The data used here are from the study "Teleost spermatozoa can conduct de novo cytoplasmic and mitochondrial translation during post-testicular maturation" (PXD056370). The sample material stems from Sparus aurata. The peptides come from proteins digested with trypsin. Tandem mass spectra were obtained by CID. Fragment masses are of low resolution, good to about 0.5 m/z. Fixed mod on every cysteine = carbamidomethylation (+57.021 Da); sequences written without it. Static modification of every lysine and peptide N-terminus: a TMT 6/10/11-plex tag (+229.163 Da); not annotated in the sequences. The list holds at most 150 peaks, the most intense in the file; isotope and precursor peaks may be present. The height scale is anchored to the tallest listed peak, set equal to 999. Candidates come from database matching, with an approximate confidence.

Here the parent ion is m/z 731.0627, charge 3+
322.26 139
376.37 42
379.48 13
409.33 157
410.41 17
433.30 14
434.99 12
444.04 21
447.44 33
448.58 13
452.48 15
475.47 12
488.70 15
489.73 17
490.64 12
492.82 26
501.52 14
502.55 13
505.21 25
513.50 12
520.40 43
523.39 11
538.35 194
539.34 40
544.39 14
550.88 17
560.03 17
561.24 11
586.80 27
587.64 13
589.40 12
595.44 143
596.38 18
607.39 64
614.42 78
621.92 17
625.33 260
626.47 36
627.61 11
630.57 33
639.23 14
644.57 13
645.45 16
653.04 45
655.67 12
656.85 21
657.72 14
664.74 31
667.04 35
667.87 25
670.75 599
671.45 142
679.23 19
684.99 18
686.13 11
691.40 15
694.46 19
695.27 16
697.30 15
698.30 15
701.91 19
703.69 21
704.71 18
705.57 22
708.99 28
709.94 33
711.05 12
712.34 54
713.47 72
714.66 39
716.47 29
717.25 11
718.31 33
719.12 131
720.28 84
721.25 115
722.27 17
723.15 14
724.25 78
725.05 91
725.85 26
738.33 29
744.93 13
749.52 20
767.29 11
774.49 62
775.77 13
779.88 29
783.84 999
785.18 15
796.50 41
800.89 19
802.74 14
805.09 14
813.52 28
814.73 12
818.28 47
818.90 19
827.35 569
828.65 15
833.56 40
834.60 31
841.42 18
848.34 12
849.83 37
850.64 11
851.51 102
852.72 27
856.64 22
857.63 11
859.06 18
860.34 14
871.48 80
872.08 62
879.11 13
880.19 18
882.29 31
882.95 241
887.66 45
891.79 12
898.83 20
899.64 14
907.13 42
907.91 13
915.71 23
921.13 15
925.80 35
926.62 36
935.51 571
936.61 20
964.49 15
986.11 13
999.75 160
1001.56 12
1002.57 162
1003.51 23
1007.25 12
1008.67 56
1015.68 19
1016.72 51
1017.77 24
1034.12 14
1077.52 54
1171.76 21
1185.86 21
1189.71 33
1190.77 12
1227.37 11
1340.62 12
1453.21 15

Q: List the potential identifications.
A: SLNTELDPQLILSESFR
Reliability: almost certain, 99%

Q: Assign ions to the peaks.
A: 322.26 y2; 409.33 y3; 410.41 y3 13C; 520.40 y4-18; 538.35 y4; 539.34 y4 13C; 595.44 y10^2; 607.39 y5-18; 614.42 b9^2; 625.33 y5; 626.47 y5 13C; 653.04 y11^2; 670.75 b10^2; 725.05 prec-18^3; 774.49 b5; 783.84 b12^2; 827.35 b13^2; 833.56 y7-18; 851.51 y7; 882.95 b14-18^2; 887.66 b6; 935.51 b15^2; 1002.57 b7; 1003.51 b7 13C; 1189.71 y10; 1190.77 y10 13C

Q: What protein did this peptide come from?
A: Dynein axonemal intermediate chain 4 (LOC115586208, A0A671WS35), residues 329 to 345.